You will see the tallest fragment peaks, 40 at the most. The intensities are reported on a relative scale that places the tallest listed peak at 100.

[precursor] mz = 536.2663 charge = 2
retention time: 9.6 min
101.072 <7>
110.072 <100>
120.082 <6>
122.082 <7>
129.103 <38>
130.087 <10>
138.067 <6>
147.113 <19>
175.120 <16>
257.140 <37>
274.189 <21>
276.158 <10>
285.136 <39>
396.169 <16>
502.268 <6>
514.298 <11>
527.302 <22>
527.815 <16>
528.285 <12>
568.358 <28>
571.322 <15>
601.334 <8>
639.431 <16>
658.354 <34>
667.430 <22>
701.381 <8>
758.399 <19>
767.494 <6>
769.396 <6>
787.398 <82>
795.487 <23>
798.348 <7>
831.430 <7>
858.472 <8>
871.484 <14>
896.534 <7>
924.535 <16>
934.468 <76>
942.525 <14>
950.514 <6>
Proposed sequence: HFESPAEVR (99%)
PTMs: none | Calculated mass: 1070.5145 Da | Backbone bonds with an ion: 6 of 8 | Residues the ladder does not order: P5-E7
Fragment assignments:
mz,ion
110.07,immonium H
787.40,y7
934.47,y8
285.14,b2
257.14,a2
658.35,y6
274.19,y2
396.17,b3-18
175.12,y1
571.32,y5
798.35,b7
120.08,immonium F
Further peaks fit a co-eluting peptide: RLLANVQEK (2+), giving y1 147.11, y2 276.16, b5 568.36, b6 667.43, b7 795.49, b8 924.54

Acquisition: organism=Acididesulfobacillus acetoxydans. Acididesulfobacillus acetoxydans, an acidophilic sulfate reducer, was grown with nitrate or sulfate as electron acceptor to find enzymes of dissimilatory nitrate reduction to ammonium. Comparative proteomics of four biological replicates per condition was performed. Experimental condition: strain: DSM 29876; material: cells; medium: anoxic basal medium with glycerol and yeast extract; time: mid-exponential phase; treatment: nitrate as electron acceptor (20 mM nitrate). Digestion enzyme: trypsin. MS instrument: Orbitrap Exploris 480 | fragmentation: HCD.